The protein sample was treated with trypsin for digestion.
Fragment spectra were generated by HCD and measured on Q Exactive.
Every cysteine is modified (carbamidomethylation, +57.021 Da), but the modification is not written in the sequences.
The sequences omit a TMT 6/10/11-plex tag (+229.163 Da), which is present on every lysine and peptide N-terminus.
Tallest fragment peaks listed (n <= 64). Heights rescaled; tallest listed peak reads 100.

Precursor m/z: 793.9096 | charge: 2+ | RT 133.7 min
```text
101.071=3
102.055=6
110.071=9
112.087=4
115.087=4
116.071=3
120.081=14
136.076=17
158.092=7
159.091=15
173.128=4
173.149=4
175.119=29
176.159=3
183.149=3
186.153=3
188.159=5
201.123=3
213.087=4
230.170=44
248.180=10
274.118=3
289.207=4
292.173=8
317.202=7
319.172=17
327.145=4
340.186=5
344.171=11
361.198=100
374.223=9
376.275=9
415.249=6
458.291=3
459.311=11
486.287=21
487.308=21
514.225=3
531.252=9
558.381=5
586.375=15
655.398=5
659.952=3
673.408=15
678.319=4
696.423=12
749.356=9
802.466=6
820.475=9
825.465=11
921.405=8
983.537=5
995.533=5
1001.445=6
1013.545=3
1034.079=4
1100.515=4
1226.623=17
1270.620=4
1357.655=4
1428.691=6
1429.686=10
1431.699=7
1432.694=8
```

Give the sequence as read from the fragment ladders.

The precursor, m/z 793.9096 with charge state 2+, has neutral mass 1585.805 Da.

We read the y series from the C-terminus, starting from water plus a proton (19.018):
y1 175.119: +156.101 = R
y2 361.198: +186.079 = W
y 1001.445: +640.247 = a gap that this step does not resolve
y 1100.515: +99.070 = V
y 1270.620: +170.105 = a gap that could be A + V, or G + L/I
From the end of the y ladder to the whole peptide (MH+): 316.19 = S with the terminal +229.16

b series, read from the N-terminus, beginning at a proton (1.007):
b1 317.202: +316.195 = S with the terminal +229.16
b2 374.223: +57.021 = G
b3 487.308: +113.085 = L/I
b4 586.375: +99.067 = V
b5 673.408: +87.033 = S
b6 820.475: +147.067 = F
b7 983.537: +163.062 = Y
b9 1226.623: +243.086 = a gap that could be D + Q, or E + N, or G + W
Gap between the last b ion and the whole peptide (MH+, less water): 342.18 = a gap that could be R + W

These singly charged ions give only part of the sequence: SGLVSFY[gap 243.086]WR. Leu and Ile weigh the same, so both are written L.

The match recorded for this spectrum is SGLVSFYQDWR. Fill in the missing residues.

243.086: QD, 243.086 by calculation
The peptide's calculated mass is 1585.809 Da.

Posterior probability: 99%
Explained peaks: 175.119 y1; 361.198 y2; 1001.445 y7; 1100.515 y8; 1270.620 y10; 317.202 b1; 374.223 b2; 487.308 b3; 586.375 b4; 673.408 b5; 820.475 b6; 983.537 b7; 1226.623 b9; 158.092 y1-17; 344.171 y2-17; 655.398 b5-18; 802.466 b6-18; 289.207 a1; 459.311 a3; 558.381 a4; 101.071 imm Q; 112.087 imm R-17; 120.081 imm F; 136.076 imm Y; 159.091 imm W; 230.170 whole tag